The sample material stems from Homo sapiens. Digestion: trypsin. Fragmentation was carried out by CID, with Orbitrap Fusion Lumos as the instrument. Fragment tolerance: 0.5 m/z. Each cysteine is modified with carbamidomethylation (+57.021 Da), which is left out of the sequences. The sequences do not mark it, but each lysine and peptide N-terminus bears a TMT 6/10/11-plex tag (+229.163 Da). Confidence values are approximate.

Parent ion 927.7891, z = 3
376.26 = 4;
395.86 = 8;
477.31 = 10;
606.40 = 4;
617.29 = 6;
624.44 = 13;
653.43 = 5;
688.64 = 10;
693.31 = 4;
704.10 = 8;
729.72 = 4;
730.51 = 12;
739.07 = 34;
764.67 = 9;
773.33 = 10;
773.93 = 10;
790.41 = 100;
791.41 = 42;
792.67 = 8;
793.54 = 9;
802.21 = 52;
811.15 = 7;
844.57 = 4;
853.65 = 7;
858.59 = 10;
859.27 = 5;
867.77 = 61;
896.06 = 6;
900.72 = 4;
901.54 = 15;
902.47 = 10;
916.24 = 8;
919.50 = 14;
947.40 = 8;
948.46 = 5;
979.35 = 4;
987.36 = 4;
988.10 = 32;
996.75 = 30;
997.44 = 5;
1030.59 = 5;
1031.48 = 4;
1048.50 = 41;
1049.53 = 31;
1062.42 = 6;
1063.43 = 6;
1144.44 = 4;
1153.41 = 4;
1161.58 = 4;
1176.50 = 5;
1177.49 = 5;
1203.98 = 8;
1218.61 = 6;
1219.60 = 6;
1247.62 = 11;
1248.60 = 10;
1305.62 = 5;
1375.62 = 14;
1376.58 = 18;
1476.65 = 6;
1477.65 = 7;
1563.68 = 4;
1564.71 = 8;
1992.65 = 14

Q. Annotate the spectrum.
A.
376.26	y1+
395.86	y5++
477.31	y2+
606.40	y3+
624.44	b9++
653.43	y10++
688.64	b10++
693.31	y4+
704.10	y11++
739.07	b11++
773.33	b12-H2O++ or y5-NH3+
790.41	y5+
791.41	y5+ 13C
802.21	b13-H2O++
811.15	b13++
858.59	b14-H2O++
867.77	b14++
901.54	y6-H2O+
919.50	y6+
947.40	b6+
948.46	b6+ 13C
987.36	b16-H2O++
996.75	b16++
1030.59	y7-H2O+
1048.50	y7+
1049.53	y7+ 13C
1062.42	b7+
1161.58	y8+
1176.50	b8+
1218.61	y9+
1247.62	b9+
1248.60	b9+ 13C
1305.62	y10+
1375.62	b10+
1476.65	b11+
1477.65	b11+ 13C
1563.68	b12+

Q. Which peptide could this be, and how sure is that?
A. VEM(+15.99)DNLDNAQTSGIEEPSETK, very high